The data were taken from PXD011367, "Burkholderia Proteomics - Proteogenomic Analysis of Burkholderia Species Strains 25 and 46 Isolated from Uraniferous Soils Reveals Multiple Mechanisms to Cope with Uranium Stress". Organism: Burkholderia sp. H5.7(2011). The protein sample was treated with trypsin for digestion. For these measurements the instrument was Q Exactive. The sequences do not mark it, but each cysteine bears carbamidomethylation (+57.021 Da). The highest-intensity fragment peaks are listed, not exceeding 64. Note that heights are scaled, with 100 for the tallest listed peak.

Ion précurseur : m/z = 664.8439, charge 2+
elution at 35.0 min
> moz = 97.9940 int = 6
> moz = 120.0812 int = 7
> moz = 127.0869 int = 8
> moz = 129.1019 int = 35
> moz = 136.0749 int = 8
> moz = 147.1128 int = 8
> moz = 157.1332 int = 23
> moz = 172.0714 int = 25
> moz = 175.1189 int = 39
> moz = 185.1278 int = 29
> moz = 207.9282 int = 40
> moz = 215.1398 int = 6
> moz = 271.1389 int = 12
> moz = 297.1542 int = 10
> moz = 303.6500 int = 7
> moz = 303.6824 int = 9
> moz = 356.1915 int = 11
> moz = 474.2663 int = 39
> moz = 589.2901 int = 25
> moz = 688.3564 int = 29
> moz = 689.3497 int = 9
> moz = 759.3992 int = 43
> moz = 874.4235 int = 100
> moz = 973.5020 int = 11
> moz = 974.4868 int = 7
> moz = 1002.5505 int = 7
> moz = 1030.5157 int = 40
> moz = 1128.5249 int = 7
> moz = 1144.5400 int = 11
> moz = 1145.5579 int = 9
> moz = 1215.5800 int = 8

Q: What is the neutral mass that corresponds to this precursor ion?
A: Subtract 1.00728 from the m/z and multiply the result by 2: 1327.673 Da.

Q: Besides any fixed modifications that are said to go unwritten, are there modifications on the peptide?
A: Yes. What should be reported: deamidation on N12.

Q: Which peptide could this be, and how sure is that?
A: IANGVDAVDAIN(deam)R
Match confidence: 0.98

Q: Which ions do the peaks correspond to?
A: y8 (874.4235) | y7 (759.3992) | y10 (1030.5157) | y4 (474.2663) | y1 (175.1189) | y6 (688.3564) | b2 (185.1278) | y5 (589.2901) | internal NG (172.0714) | a2 (157.1332) | internal NGV (271.1389) | y11 (1144.5400) | y9 (973.5020) | b4 (356.1915) | y12 (1215.5800)

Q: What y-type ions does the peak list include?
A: y1, y4, y5, y6, y7, y8, y9, y10, y11 and y12.

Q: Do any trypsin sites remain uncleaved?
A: There are none.